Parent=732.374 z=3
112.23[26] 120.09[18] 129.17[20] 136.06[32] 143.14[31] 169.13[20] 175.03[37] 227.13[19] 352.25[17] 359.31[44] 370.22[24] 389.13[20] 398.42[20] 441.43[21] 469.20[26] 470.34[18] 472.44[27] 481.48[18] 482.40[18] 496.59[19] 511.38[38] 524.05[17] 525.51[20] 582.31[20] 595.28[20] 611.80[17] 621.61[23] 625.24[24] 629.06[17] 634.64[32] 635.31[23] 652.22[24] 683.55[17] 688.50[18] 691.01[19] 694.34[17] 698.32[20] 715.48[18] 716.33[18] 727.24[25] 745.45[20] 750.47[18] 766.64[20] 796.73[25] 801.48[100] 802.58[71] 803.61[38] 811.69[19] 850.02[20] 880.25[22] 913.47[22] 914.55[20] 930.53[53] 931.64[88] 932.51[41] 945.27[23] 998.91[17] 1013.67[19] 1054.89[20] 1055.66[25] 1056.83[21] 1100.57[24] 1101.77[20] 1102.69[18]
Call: AGS[Phospho]ATVLSGSIAGLEGGSQLALR - 0.40; else AGSAT[Phospho]VLSGSIAGLEGGSQLALR - 0.35; else AGSATVLS[Phospho]GSIAGLEGGSQLALR - 0.15; else AGSATVLSGS[Phospho]IAGLEGGSQLALR - 0.10
Organism: Homo sapiens
Fragment assignments (first sequence):
175.03 → y1
359.31 → y3
472.44 → y4
801.48 → y8
930.53 → y9
1100.57 → y11
129.17 → b2
698.32 → b15++
913.47 → y9-NH3
1013.67 → y22-H3PO4++
370.22 → b5-H3PO4
469.20 → b6-H3PO4
582.31 → b7-H3PO4
1101.77 → y11 iso1

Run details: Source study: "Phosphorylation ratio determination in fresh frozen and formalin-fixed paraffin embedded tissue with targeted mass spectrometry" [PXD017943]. Source species: Homo sapiens. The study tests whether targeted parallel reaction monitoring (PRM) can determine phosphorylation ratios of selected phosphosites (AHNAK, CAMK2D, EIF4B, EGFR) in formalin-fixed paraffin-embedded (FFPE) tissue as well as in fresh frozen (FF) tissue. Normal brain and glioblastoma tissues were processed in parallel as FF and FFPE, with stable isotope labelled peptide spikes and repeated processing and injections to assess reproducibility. Sample details: material: fresh frozen brain tissue; clinical group: glioblastoma multiforme. MS used: Orbitrap Fusion Lumos. Fragment tolerance: 0.5 m/z.